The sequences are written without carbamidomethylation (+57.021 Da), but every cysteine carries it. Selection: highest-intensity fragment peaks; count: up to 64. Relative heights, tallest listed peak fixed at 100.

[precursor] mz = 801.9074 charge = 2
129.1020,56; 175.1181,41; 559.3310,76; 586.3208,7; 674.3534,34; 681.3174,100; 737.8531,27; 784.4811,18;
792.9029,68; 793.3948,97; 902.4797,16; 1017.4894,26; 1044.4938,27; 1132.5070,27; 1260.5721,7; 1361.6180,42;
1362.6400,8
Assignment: KLTQDDLDDKQQR
Posterior probability: 95%
Not ruled out: KLTNEDLDDKQQR, probability 5%
Modified residues: none | Theoretical neutral mass: 1601.8009 Da | Mass error: -0.4 ppm | Matched intensity: 88% | Protein: NAD-specific glutamate dehydrogenase (gdhB, Q88L55) | Protein's organism: Pseudomonas putida
Peak annotations under the best match: 175.1181 = y1, 559.3310 = y4, 586.3208 = b5, 674.3534 = y5, 681.3174 = y11^2, 737.8531 = y12^2, 792.9029 = p-H2O^2, 793.3948 = p-NH3^2, 902.4797 = y7, 1017.4894 = y8, 1044.4938 = b9, 1132.5070 = y9, 1260.5721 = y10, 1361.6180 = y11

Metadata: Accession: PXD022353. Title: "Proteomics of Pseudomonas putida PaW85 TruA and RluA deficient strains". Origin (species): Pseudomonas putida KT2440. Conditions of this sample: strain: PaW85 (KT2440 isogenic); material: whole cells; genotype: truA deletion; medium: M9 glucose + casamino acids; time: mid-log phase. Protease: trypsin. The measurements were made on LTQ Orbitrap XL.